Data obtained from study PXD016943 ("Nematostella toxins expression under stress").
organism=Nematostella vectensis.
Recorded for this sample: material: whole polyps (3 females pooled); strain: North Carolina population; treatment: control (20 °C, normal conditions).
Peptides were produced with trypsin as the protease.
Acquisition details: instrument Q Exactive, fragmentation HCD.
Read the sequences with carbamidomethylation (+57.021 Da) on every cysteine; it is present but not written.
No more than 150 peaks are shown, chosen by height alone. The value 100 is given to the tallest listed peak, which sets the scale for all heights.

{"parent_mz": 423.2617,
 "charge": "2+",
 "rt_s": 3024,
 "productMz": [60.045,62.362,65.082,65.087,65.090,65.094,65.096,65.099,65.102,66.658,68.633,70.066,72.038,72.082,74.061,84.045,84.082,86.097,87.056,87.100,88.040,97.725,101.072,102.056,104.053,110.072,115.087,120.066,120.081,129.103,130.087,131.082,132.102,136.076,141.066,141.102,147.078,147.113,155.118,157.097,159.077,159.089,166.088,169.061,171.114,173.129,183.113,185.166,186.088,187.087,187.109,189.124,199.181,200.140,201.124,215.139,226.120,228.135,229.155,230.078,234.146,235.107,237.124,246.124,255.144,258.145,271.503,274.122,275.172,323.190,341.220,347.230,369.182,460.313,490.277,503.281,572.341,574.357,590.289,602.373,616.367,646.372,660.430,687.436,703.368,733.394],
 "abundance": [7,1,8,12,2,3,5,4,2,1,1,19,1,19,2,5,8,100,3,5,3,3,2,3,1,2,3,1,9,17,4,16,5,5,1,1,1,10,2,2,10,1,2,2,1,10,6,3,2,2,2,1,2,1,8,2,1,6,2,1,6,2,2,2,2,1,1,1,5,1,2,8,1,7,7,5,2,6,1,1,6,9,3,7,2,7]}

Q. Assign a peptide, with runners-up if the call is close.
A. SALNIISK
Certainty: 99%

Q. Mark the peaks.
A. 147.113 y1; 234.146 y2; 347.230 y3; 460.313 y4; 574.357 y5; 687.436 y6; 159.077 b2; 129.103 y1-H2O; 130.087 y1-NH3; 141.066 b2-H2O; 369.182 b4-NH3; 60.045 a1; 131.082 a2; 173.129 internal IS-CO; 183.113 internal IS-H2O; 200.140 internal LN-CO; 201.124 internal IS; 228.135 internal LN; 341.220 internal LNI; 84.082 imm. K-NH3; 86.097 imm. L/I; 87.056 imm. N; 87.100 imm. L/I iso1

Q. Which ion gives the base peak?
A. m/z 86.097, ion imm. L/I, the immonium ion of leucine or isoleucine.

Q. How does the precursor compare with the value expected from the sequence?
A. Expected m/z 423.2582; deviation +8.3 ppm.

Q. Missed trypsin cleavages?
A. None present.